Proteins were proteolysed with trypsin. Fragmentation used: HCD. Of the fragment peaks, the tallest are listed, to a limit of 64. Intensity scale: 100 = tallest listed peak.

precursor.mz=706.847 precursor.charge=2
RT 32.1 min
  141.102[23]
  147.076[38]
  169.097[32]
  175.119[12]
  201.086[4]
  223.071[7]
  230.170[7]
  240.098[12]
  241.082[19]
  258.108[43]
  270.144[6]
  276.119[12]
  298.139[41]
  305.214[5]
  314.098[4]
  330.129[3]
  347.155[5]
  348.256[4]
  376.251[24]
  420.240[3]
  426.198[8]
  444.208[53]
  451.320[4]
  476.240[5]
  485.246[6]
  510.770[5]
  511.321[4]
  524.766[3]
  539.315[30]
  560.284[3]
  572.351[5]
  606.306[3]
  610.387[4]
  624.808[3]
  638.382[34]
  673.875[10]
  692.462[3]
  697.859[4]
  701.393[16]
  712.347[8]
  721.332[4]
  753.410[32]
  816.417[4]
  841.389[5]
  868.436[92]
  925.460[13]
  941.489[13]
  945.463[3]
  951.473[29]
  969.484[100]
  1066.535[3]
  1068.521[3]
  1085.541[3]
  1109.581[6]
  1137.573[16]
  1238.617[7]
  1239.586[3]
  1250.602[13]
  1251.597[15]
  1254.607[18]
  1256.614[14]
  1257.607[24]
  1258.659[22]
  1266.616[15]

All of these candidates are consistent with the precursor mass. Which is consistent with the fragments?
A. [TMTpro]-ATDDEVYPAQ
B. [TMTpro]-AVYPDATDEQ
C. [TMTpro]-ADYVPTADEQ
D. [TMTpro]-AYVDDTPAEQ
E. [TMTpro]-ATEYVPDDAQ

Answer: D
The matched b and y ions number 3 for A, 6 for B, 6 for C, 13 for D and 3 for E.

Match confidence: 99%
Fragment ions: 147.076: y_1, 276.119: y_2, 347.155: y_3, 444.208: y_4, 376.251: b_1, 539.315: b_2, 638.382: b_3, 753.410: b_4, 868.436: b_5, 969.484: b_6, 1066.535: b_7, 1137.573: b_8, 1266.616: b_9, 258.108: y_2-H2O, 330.129: y_3-NH3, 426.198: y_4-H2O, 951.473: b_6-H2O, 348.256: a_1, 511.321: a_2, 610.387: a_3, 941.489: a_6, 1109.581: a_8, 1238.617: a_9, 141.102: int. PA-CO, 169.097: int. PA, 201.086: int. AE, 270.144: int. TPA, 298.139: int. PAE, 305.214: cleaved tag